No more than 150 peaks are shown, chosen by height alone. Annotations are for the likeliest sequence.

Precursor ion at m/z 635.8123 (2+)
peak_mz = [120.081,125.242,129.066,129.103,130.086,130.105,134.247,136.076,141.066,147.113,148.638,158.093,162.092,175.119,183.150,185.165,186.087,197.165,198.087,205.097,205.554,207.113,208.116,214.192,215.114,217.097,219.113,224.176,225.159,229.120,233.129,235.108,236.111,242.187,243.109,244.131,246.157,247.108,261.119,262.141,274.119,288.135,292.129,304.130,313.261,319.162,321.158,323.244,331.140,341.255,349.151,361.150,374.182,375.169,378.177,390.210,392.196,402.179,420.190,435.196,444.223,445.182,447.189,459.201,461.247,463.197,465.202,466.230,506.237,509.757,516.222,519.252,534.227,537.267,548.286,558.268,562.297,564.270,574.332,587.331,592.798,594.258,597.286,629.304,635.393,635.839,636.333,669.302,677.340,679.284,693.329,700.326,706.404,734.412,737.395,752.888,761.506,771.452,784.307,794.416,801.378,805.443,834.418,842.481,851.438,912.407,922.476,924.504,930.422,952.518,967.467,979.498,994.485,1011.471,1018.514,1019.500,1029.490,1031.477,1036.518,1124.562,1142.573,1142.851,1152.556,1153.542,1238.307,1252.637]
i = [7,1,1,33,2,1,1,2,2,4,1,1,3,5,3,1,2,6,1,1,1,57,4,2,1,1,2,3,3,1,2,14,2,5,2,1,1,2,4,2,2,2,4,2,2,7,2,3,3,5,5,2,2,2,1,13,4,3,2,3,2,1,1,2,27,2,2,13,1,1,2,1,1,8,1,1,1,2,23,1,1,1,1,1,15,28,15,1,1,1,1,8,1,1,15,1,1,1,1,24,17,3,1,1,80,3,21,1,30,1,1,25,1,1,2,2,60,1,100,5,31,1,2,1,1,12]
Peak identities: 1036.518: y12+, 851.438: y9+, 207.113: a2+, 461.247: y5+, 979.498: y11+, 794.416: y8+, 574.332: y6+, 922.476: y10+, 737.395: y7+, 235.108: b2+, 390.210: y4+, 120.081: immonium F, 349.151: b4+, 175.119: y1+, 392.196: a5+, 208.116: a2+ isotope, 292.129: b3+, 402.179: b5-H2O+, 331.140: b4-H2O+, 274.119: b3-H2O+, 321.158: a4+, 444.223: y5-NH3+, 1019.500: y12-NH3+, 186.087: int. GGA, 136.076: immonium Y, 1018.514: y12-H2O+, 516.222: b7-H2O+, 236.111: b2+ isotope, 420.190: b5+, 243.109: int. GGAG, 459.201: b6-H2O+, 246.157: y2+, 834.418: y9-NH3+, 679.284: b8-H2O+, 205.097: int. FG, 509.757: y12-H2O++, 506.237: a7+, 534.227: b7+, 217.097: b2-H2O+, 129.066: int. GA, 158.093: y1-NH3+
Proposed peptide: SFGGAGGYIAGSAR
Chance of being right: 0.99
Competing matches: -
Modifications: none; Chemical formula: C55H83N17O18; Theoretical neutral mass: 1269.6102 Da; Precursor error: -0.1 ppm; Share of listed intensity explained: 54%; Bonds covered: 11 of 13; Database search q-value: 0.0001; Source protein: serine C-palmitoyltransferase (LOC113497126, A0A7E5VVL0); Measured neutral mass: 1269.610 Da; Residues the ladder does not order: S1-F2, G11-S12

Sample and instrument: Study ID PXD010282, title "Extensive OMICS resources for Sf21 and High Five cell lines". Organisms in this study: Spodoptera frugiperda and Trichoplusia ni. The protein sample was treated with trypsin for digestion. The software merged each recognised isotope cluster into one peak at charge 1.